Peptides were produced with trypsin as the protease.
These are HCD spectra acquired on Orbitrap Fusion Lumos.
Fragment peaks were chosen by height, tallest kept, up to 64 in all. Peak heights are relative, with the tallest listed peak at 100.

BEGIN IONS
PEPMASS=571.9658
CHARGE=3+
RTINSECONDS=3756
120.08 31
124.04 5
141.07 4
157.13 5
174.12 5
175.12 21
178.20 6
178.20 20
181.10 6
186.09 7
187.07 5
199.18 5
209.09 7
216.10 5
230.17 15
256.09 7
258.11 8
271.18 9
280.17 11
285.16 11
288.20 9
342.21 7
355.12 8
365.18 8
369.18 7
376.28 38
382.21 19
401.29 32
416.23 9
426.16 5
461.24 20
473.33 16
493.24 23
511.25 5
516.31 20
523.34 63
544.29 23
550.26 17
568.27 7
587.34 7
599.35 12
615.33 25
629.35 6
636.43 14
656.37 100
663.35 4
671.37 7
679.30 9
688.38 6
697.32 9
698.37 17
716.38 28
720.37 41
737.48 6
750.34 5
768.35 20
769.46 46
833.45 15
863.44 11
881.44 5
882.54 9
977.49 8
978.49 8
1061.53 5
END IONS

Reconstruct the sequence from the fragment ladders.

The neutral mass calculated from the precursor m/z 571.9658 and charge 3+ is 1712.876 Da.

Reading from the C-terminal end, the y series starts at water plus a proton (19.018):
y1 175.12: +156.10 = R
y2 288.20: +113.08 = L/I
y3 401.29: +113.09 = L/I
y4 516.31: +115.02 = D
y5 663.35: +147.04 = M(+15.99)
y6 720.37: +57.02 = G
y7 833.45: +113.08 = L/I
From the final y ion to the full peptide (MH+): 880.43 = a gap, not read here

Stepping through the b ions from the N-terminus, beginning from a proton (1.007):
b 511.25: +510.24 = a gap, not read here
b 568.27: +57.02 = G
b 697.32: +129.05 = E
b 768.35: +71.03 = A
b 881.44: +113.09 = L/I

That gives <510.24>GEALLGM(+15.99)DLLR; these steps do not settle the rest. Any L could be I.

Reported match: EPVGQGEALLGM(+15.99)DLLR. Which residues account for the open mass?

510.24 Da is EPVGQ, whose residues add up to 510.244.
Peptide mass: 1712.877 Da (calculated).

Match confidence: 99%
Assigned peaks: 175.12 (y1); 209.09 (b2-H2O); 258.11 (internal GEA); 271.18 (y2-NH3); 285.16 (internal VGQ); 288.20 (y2); 365.18 (b4-H2O); 382.21 (internal PVGQ); 401.29 (y3); 493.24 (b5-H2O); 511.25 (b5); 516.31 (y4); 550.26 (b6-H2O); 568.27 (b6); 599.35 (y5-CH4SO); 656.37 (y6-CH4SO); 663.35 (y5); 679.30 (b7-H2O); 697.32 (b7); 720.37 (y6); 750.34 (b8-H2O); 768.35 (b8); 769.46 (y7-CH4SO); 833.45 (y7); 881.44 (b9); 882.54 (y8-CH4SO); 977.49 (b10-NH3); 978.49 (b10-NH3 iso1)